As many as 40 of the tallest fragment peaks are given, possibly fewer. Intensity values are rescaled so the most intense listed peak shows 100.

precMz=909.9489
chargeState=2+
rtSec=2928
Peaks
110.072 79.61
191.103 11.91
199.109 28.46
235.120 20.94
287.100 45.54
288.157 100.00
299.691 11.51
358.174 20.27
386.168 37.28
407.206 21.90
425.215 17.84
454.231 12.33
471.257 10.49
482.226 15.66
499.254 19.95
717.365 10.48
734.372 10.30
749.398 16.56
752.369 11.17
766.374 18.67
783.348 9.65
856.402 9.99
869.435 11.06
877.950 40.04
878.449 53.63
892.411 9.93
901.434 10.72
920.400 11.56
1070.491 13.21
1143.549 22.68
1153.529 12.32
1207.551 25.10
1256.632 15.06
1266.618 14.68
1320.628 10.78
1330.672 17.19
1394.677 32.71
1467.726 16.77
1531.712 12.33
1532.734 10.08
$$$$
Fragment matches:
288.157	y3
110.072	imm. H
878.449	b8
287.100	b3
877.950	parent-CH4SO++
386.168	b4
1394.677	b12
199.109	internal PT
1207.551	y10
1143.549	y10-CH4SO
407.206	y4-H2O
235.120	internal HP
358.174	a4
499.254	b5
766.374	b13++
425.215	y4
1330.672	b12-CH4SO
749.398	b7
482.226	b5-NH3
1266.618	b11
1070.491	y9
1531.712	b13
1153.529	b10
191.103	y2
1320.628	y11
901.434	parent-NH3++
471.257	a5
717.365	y12++
856.402	b15-H2O++
Putative peptide: DGNVLLHEM[+15.9949]QIQHPTA
Confidence: 0.99
Monoisotopic mass: 1817.8730 Da | Error: +5.6 ppm | Bond coverage: 11 of 15 | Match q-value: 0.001 | Neutral mass: 1817.883 Da | Termini: one end was not made by the enzyme | Stretches of unproven order: D1-N3, M9-Q10, T15-A16

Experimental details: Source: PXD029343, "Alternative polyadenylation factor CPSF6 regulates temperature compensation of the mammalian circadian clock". This one is from Homo sapiens. The study asks how knockdown of the polyadenylation factor CPSF6 alters temperature compensation of the circadian clock in human U-2 OS cells. Control (non-silencing shRNA) and CPSF6 knockdown cells were grown at 32, 37 and 39 °C in four replicates each. Proteomes were compared alongside 3′-end RNA-seq. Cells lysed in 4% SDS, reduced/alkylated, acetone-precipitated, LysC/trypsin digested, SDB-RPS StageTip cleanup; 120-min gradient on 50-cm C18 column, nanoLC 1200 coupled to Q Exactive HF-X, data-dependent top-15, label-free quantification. Conditions of this sample: strain: U-2 OS; material: cells. Proteolytic enzyme: trypsin. Fragmentation used: HCD.